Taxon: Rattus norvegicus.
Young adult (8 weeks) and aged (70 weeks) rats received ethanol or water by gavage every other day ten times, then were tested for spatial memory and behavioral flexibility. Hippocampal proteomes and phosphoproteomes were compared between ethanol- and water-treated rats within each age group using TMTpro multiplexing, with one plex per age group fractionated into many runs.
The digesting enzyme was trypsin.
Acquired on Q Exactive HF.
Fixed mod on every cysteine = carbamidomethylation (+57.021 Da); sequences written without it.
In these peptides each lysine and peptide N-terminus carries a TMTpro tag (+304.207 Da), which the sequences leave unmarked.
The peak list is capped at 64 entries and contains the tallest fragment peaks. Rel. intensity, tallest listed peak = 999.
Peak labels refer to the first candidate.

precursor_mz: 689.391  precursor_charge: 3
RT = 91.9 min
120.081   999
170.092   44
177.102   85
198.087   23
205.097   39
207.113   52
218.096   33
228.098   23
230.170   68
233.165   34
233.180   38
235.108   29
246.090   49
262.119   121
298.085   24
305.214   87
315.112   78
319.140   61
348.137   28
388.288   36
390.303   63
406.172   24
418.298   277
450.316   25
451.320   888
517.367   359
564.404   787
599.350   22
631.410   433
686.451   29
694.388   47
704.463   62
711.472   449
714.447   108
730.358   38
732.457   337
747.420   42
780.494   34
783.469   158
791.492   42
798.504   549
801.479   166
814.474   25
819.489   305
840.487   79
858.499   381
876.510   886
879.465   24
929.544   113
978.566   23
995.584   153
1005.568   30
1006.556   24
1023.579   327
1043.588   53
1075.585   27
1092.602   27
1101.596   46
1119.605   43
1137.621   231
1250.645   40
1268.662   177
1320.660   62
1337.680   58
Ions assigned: 120.08 [imm. F], 177.10 [internal GF-28], 205.10 [internal GF], 207.11 [internal SF-28], 218.10 [internal NM-28], 235.11 [internal SF], 246.09 [internal NM], 262.12 [internal FN], 305.21 [intact tag], 319.14 [internal GFN], 390.30 [a_1], 406.17 [internal SGFN], 418.30 [b_1], 451.32 [y_1], 517.37 [b_2], 564.40 [y_2], 631.41 [b_3], 704.46 [a_4], 711.47 [y_3], 714.45 [b_4-18], 732.46 [b_4], 780.49 [y_4-18], 791.49 [a_5], 798.50 [y_4], 801.48 [b_5-18], 819.49 [b_5], 858.50 [b_6-18], 876.51 [b_6], 929.54 [y_5], 995.58 [a_7], 1005.57 [b_7-18], 1006.56 [b_7-17], 1023.58 [b_7], 1043.59 [y_6], 1119.61 [b_8-18], 1137.62 [b_8], 1250.65 [b_9-18], 1268.66 [b_9], 1337.68 [b_10-18]
Peptide call: LVNTSGFNMSFLK
Est. probability: 0.99
Modifications: only the fixed ones | Chemical formula: C82[13C]14H154N18[15N]4O25S | Backbone bonds with an ion: 12 of 12 | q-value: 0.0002 | Precursor neutral mass: 2065.151 Da | Order not fixed by the main ion series: none